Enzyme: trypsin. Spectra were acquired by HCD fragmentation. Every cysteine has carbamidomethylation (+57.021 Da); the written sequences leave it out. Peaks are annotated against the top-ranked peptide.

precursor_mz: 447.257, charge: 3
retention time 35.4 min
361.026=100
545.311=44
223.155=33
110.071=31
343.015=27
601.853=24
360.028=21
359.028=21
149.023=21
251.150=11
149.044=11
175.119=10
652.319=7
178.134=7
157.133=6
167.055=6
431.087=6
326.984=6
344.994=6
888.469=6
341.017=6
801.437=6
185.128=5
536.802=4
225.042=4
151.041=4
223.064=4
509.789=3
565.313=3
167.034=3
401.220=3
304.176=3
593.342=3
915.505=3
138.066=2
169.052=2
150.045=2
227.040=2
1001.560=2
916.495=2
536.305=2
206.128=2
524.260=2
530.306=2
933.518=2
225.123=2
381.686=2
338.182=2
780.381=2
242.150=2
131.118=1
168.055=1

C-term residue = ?
Arginine, symbol R.

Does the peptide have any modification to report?
No, there is none to report.

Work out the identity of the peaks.
175.119 [y1 +R]; 565.313 [y4 +YLN]; 509.789 [y8^2]; 545.311 [y9^2 +A]; 601.853 [y10^2 +I]; 251.150 [b2 +HI]; 801.437 [y6-NH3]; 401.220 [y6-NH3^2]; 888.469 [y7-NH3]; 1001.560 [y8-NH3]; 536.305 [y9-H2O^2]; 536.802 [y9-NH3^2]; 593.342 [y10-NH3^2]; 304.176 [b3-H2O]; 223.155 [a2]; 530.306 [PRYL internal]; 110.071 [imm H]

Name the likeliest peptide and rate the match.
HIALSPRYLNR (0.99)

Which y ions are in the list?
y1, y4, y8, y9 and y10.

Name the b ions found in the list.
b2.

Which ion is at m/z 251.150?
The peak at m/z 251.150 belongs to b2, i.e. the first 2 residues (HI), charge 1+.